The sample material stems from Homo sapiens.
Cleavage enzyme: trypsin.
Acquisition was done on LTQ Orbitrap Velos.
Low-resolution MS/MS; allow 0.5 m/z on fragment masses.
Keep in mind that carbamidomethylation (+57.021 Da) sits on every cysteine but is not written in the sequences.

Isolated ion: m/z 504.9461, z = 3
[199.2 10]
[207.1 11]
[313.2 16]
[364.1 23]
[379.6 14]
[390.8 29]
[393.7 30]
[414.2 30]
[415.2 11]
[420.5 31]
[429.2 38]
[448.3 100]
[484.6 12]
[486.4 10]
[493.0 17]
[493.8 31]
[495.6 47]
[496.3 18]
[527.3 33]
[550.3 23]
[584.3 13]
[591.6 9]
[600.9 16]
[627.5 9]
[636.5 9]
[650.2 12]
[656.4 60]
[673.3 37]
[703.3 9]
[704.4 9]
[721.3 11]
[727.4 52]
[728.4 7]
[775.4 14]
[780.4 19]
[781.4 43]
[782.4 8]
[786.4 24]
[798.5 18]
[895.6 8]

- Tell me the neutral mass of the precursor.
  A neutral mass of 1511.816 Da follows from (m/z − 1.00728) × 3.

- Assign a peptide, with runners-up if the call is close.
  {"K[+8.0142]TGSYGALAEITASK[+8.0142]": 0.99}

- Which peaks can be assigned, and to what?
    313.2 y3
  364.1 y7^2 or b4-H2O
  393.7 b8^2
  414.2 y4
  415.2 y4 13C
  420.5 b9-H2O^2 or y8^2
  429.2 b9^2
  484.6 y10^2 or b10-H2O^2
  493.8 b10^2
  527.3 y5
  550.3 b11^2
  584.3 b6-H2O
  600.9 b12^2 or y12-H2O^2
  627.5 b13-H2O^2
  636.5 b13^2
  656.4 y6
  673.3 b7
  727.4 y7
  728.4 y7 13C
  786.4 b8

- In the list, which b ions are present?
  b7, b8, b9, b10, b11 and b13.

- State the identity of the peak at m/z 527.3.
  m/z 527.3 is y5: the last 5 residues (ITASK), charge 1+.